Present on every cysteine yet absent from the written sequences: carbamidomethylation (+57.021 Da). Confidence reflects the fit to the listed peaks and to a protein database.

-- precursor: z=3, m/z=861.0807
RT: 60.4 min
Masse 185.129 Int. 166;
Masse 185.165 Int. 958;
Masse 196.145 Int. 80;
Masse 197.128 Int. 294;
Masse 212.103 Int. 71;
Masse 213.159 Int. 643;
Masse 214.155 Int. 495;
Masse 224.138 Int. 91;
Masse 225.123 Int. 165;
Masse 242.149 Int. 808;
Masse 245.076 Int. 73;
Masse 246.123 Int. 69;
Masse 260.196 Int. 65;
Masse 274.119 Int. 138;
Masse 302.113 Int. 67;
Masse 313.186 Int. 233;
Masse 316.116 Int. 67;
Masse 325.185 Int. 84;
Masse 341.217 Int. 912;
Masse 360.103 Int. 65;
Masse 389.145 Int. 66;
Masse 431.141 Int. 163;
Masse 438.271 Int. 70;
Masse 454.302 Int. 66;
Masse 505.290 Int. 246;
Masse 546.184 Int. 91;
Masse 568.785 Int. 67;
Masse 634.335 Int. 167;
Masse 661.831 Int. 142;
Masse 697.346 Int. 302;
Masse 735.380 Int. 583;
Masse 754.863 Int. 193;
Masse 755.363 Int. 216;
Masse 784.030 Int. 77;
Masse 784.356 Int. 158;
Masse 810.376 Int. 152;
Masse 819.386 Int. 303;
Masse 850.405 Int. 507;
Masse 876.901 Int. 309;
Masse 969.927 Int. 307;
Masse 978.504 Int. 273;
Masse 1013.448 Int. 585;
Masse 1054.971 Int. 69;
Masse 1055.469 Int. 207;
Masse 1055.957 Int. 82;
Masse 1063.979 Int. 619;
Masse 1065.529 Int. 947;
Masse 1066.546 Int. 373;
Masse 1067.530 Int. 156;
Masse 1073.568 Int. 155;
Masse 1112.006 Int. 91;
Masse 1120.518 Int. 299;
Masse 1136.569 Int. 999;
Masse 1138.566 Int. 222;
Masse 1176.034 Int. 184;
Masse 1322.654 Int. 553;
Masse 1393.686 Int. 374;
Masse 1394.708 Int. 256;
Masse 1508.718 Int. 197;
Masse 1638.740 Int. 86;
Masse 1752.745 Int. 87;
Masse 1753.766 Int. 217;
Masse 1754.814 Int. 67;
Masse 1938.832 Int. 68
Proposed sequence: VLQLTSWDEDAWASKDTEAMKR picked at isotope +1
How sure: 90%
Formula: C112H174N30O38S | Explained intensity: 81% | Cleavages seen: 17 of 21 | Protein's organism: Homo sapiens | Neutral mass: 2580.220 Da (M+1 peak) | Residues the ladder does not order: V1-L2, A19-R22
Ions assigned:
Masse 185.129 Int. 166 = unknown;
Masse 185.165 Int. 958 = a2;
Masse 196.145 Int. 80 = unknown;
Masse 197.128 Int. 294 = unknown;
Masse 212.103 Int. 71 = unknown;
Masse 213.159 Int. 643 = b2;
Masse 214.155 Int. 495 = internal LQ-CO;
Masse 224.138 Int. 91 = unknown;
Masse 225.123 Int. 165 = unknown;
Masse 242.149 Int. 808 = internal LQ;
Masse 245.076 Int. 73 = internal DE;
Masse 246.123 Int. 69 = internal SW-CO;
Masse 260.196 Int. 65 = unknown;
Masse 274.119 Int. 138 = internal SW;
Masse 302.113 Int. 67 = internal WD;
Masse 313.186 Int. 233 = unknown;
Masse 316.116 Int. 67 = internal EDA;
Masse 325.185 Int. 84 = unknown;
Masse 341.217 Int. 912 = b3;
Masse 360.103 Int. 65 = internal DED;
Masse 389.145 Int. 66 = internal SWD;
Masse 431.141 Int. 163 = internal DEDA;
Masse 438.271 Int. 70 = unknown;
Masse 454.302 Int. 66 = b4;
Masse 505.290 Int. 246 = y4;
Masse 546.184 Int. 91 = internal WDED;
Masse 568.785 Int. 67 = y10++;
Masse 634.335 Int. 167 = y5;
Masse 661.831 Int. 142 = y11++;
Masse 697.346 Int. 302 = y12++;
Masse 735.380 Int. 583 = y6;
Masse 754.863 Int. 193 = y13++;
Masse 755.363 Int. 216 = y13++ M+1;
Masse 784.030 Int. 77 = unknown;
Masse 784.356 Int. 158 = unknown;
Masse 810.376 Int. 152 = y14-H2O++;
Masse 819.386 Int. 303 = y14++;
Masse 850.405 Int. 507 = y7;
Masse 876.901 Int. 309 = y15++;
Masse 969.927 Int. 307 = y16++;
Masse 978.504 Int. 273 = y8;
Masse 1013.448 Int. 585 = y17++;
Masse 1054.971 Int. 69 = y18-H2O++;
Masse 1055.469 Int. 207 = y18-NH3++;
Masse 1055.957 Int. 82 = unknown;
Masse 1063.979 Int. 619 = y18++;
Masse 1065.529 Int. 947 = y9;
Masse 1066.546 Int. 373 = unknown;
Masse 1067.530 Int. 156 = unknown;
Masse 1073.568 Int. 155 = unknown;
Masse 1112.006 Int. 91 = y19-NH3++;
Masse 1120.518 Int. 299 = y19++;
Masse 1136.569 Int. 999 = y10;
Masse 1138.566 Int. 222 = unknown;
Masse 1176.034 Int. 184 = y20-NH3++;
Masse 1322.654 Int. 553 = y11;
Masse 1393.686 Int. 374 = y12;
Masse 1394.708 Int. 256 = unknown;
Masse 1508.718 Int. 197 = y13;
Masse 1638.740 Int. 86 = unknown;
Masse 1752.745 Int. 87 = unknown;
Masse 1753.766 Int. 217 = unknown;
Masse 1754.814 Int. 67 = unknown;
Masse 1938.832 Int. 68 = y16

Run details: The sample comes from Homo sapiens. Sample conditions: clinical group: rheumatoid arthritis; material: CD19+ B cells; treatment: tocilizumab; time: 4 months; method: LC-MS/MS Q Exactive. Digestion of the proteins employed trypsin. Ions fragmented via HCD.